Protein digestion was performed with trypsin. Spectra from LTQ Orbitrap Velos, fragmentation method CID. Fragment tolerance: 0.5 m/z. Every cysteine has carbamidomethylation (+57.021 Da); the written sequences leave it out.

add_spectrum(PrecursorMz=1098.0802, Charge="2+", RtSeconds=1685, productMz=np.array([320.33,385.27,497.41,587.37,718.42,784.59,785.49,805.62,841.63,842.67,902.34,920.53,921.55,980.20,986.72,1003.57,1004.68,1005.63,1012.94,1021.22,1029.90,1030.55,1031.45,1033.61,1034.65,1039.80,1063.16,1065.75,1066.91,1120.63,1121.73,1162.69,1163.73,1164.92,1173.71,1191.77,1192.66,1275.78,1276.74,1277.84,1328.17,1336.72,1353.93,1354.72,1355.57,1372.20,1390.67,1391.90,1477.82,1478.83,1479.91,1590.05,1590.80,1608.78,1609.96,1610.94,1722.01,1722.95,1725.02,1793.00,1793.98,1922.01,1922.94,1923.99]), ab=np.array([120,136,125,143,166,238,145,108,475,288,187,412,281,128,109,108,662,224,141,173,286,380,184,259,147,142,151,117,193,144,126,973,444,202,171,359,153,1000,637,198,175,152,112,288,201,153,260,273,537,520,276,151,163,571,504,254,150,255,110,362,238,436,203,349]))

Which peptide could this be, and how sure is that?
K[+8.0142]HEALMSDLSAYGSSIQALR[+10.0083] 99%

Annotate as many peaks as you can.
* 385.27 = b3-H2O
* 497.41 = y4
* 587.37 = b5
* 718.42 = b6
* 784.59 = y7
* 785.49 = y7 13C
* 805.62 = b7
* 841.63 = y8
* 842.67 = y8 13C
* 920.53 = b8
* 921.55 = b8 13C
* 1004.68 = y9
* 1021.22 = y19-H2O++
* 1033.61 = b9
* 1034.65 = b9 13C
* 1120.63 = b10
* 1121.73 = b10 13C
* 1162.69 = y11
* 1163.73 = y11 13C
* 1173.71 = b11-H2O
* 1191.77 = b11
* 1192.66 = b11 13C
* 1275.78 = y12
* 1276.74 = y12 13C
* 1336.72 = b12-H2O
* 1354.72 = b12
* 1355.57 = b12 13C
* 1390.67 = y13
* 1477.82 = y14
* 1478.83 = y14 13C
* 1590.80 = y15-H2O
* 1608.78 = y15
* 1609.96 = y15 13C
* 1722.01 = y16
* 1793.00 = y17
* 1793.98 = y17 13C
* 1922.01 = y18
* 1922.94 = y18 13C